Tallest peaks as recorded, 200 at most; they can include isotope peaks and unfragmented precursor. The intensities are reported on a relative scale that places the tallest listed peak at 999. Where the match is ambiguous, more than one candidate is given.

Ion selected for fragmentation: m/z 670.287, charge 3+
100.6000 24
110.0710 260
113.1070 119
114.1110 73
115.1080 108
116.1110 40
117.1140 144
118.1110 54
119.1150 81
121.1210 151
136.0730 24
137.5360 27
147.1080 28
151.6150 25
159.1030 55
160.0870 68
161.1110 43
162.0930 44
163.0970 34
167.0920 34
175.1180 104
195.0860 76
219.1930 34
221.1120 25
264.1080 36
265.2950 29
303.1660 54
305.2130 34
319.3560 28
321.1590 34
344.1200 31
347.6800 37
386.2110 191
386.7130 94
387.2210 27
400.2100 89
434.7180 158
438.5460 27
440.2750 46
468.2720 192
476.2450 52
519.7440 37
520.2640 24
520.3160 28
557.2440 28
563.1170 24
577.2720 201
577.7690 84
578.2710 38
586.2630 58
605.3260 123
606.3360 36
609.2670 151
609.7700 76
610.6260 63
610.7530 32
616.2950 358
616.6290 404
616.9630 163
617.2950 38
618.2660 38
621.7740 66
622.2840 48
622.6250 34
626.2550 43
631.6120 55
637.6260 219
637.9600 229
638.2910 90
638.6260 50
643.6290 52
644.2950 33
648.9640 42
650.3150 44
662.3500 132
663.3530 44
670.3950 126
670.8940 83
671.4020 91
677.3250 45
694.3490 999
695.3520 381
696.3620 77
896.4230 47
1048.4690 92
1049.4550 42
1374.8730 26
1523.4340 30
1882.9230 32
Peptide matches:
  [+304.2054]-YHGHS[+79.9663]M[+15.9949]SDPGTTYR (confidence 90%)
  [+304.2054]-YHGHSM[+15.9949]S[+79.9663]DPGTTYR (confidence 10%)
Positional isomers that this scan does not fully resolve.
Elemental formula: C75[13C]7H122N24[15N]O30PS; Monoisotopic mass: 2007.8453 Da; Intensity explained: 56%; Cleavages seen: 7 of 13; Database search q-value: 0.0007; Organism: Phaeodactylum tricornutum; Neutral mass: 2007.839 Da; Stretches of unproven order: S5-M6, S7-D8, P9-Y13
Peak labels for the leading candidate:
ion	m/z
H immonium	110.0710
tag reporter	113.1070
tag reporter	114.1110
tag reporter	115.1080
tag reporter	116.1110
tag reporter	117.1140
tag reporter	118.1110
tag reporter	119.1150
tag reporter	121.1210
Y immonium	136.0730
int HG-28	167.0920
y1	175.1180
int HG	195.0860
b2^2	303.1660
tag ion	305.2130
y2-17	321.1590
y6^2	347.6800
b4^2	400.2100
b5-98^2	434.7180
a1	440.2750
b1	468.2720
b2	605.3260
b8-98^2	609.2670
b8-98^2 isotope	609.7700
p-98^3	637.6260
p-98^3 isotope	637.9600
p-98^3 2nd isotope	638.2910
p-98^3 3rd isotope	638.6260
b3	662.3500
b3 isotope	663.3530
y6-17	677.3250
y6	694.3490
y6 isotope	695.3520
y8	896.4230

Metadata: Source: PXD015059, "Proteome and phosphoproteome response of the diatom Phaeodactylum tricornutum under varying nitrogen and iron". The sample analysed here came from Phaeodactylum tricornutum. Enzymatic digestion was performed using trypsin. Spectra from LTQ Orbitrap Velos.